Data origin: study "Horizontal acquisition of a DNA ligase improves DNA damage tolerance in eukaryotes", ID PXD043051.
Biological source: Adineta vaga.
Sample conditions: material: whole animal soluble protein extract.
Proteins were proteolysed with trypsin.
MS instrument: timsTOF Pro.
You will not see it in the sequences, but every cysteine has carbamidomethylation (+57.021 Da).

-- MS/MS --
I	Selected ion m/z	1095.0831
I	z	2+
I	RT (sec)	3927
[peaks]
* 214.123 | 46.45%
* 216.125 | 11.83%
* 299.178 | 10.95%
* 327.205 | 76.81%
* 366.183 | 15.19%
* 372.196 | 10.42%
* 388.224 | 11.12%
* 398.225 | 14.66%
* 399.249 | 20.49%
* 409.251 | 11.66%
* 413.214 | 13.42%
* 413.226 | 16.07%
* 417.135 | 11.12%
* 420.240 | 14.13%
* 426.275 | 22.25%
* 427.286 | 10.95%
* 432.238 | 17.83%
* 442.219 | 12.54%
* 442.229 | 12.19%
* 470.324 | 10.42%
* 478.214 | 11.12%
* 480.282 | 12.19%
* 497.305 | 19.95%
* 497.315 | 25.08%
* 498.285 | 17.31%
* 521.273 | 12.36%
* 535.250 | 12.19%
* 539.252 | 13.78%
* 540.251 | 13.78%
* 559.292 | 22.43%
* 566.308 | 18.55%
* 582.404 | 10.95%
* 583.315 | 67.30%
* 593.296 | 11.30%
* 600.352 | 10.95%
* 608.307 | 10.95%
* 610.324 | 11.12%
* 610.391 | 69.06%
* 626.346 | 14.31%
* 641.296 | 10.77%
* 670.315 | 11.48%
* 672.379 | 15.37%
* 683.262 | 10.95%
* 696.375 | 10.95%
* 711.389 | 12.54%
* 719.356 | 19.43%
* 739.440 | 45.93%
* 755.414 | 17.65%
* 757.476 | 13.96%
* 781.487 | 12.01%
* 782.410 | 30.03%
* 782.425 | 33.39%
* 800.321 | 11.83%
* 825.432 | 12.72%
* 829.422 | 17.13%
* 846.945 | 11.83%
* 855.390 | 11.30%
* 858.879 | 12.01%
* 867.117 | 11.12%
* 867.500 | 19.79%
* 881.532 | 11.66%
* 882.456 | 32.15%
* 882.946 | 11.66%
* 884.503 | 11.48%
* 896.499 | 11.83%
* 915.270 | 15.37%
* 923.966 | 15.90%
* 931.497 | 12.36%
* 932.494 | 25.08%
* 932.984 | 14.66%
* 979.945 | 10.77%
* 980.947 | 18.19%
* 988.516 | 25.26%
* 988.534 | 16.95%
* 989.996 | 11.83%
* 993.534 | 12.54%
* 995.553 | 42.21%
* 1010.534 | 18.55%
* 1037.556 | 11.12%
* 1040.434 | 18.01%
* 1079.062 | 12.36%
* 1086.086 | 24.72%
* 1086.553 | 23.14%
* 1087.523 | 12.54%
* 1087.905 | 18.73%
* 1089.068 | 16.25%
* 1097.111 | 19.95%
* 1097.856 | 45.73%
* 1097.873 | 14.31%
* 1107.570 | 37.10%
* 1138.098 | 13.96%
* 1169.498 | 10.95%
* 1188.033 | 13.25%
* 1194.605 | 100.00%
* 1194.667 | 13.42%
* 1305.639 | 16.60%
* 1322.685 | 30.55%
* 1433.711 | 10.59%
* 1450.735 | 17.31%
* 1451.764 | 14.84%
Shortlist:
  NVLVAIEQQSPDIAQAVHEK: tentative
  NVLVALEQQSPDIAQAVHEK: tentative
Measured neutral mass: 2188.152 Da
Peak annotations (best match): 413.214 (y3) | 583.315 (y5) | 711.389 (y6) | 782.410 (y7) | 1010.534 (y9) | 1107.570 (y10) | 1194.605 (y11) | 1322.685 (y12) | 1450.735 (y13) | 846.945 (y15++) | 882.456 (y16++) | 988.534 (y18++) | 214.123 (b2) | 327.205 (b3) | 426.275 (b4) | 497.305 (b5) | 610.391 (b6) | 739.440 (b7) | 867.500 (b8) | 995.553 (b9) | 1305.639 (y12-NH3) | 1433.711 (y13-NH3) | 409.251 (b4-NH3) | 480.282 (b5-NH3) | 582.404 (a6) | 1086.086 (p-H2O++) | 1086.553 (p-NH3++) | 442.229 (int. AIEQ)